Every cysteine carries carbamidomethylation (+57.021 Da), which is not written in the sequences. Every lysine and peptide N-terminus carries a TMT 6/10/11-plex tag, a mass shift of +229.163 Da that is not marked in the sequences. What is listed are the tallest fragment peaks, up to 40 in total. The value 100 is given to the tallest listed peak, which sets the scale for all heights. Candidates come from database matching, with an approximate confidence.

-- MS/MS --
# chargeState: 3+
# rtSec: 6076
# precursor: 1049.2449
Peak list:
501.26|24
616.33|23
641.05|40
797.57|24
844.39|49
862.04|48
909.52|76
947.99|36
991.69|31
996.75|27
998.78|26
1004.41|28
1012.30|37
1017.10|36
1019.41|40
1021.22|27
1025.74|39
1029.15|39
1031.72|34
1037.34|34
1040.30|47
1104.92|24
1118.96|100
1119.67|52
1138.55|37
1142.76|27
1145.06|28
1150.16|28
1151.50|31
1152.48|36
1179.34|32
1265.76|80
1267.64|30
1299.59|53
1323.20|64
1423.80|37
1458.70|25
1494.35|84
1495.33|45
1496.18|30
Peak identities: 909.52: y6 | 797.57: y10²⁺ | 862.04: y11²⁺ +E | 947.99: y13²⁺ +GD | 1004.41: y14²⁺ +I | 1151.50: y16²⁺ +FF | 1265.76: y18²⁺ +LD | 1323.20: y19²⁺ +D | 501.26: b3 +GVD | 616.33: b4 +D | 844.39: b6 +LD | 1138.55: b8 +FF | 1423.80: b11 +IGD | 1118.96: b16²⁺ | 1299.59: b19²⁺ +PTY | 1142.76: y16-H2O²⁺
Proposed peptides:
#1 GVDDLDFFIGDEAIE(me)KPTYATK (prob. 35%)
Measured neutral mass: 3144.713 Da

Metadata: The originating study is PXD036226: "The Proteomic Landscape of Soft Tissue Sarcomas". Organism: Homo sapiens. Cleavage enzyme: trypsin. Which instrument and fragmentation? Orbitrap Fusion Lumos and CID. MS2 resolution: low (0.5 m/z tolerance).